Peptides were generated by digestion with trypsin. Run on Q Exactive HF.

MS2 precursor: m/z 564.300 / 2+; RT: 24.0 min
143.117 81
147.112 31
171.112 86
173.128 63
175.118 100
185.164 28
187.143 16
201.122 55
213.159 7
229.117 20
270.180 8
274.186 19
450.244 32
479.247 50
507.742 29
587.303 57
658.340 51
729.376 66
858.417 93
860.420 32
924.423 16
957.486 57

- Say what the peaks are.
  175.12 [y(1)], 450.24 [y(4)], 587.30 [y(5)], 658.34 [y(6)], 729.38 [y(7)], 858.42 [y(8)], 957.49 [y(9)], 479.25 [y(9)^2+], 171.11 [b(2)], 270.18 [b(3)], 143.12 [a(2)], 201.12 [internal-VE-CO], 229.12 [internal-VE]

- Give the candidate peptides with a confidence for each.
  AVVEAAHAFGR
Assignment confidence: near certain, 99%
Close rivals: none found

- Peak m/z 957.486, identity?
  The peak at m/z 957.486 is assigned to y(9), which represents the last 9 residues (VEAAHAFGR), charge 1+.

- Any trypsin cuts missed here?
  None present.

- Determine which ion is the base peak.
  That's y(1) at m/z 175.118, in other words the last residue (R), charge 1+.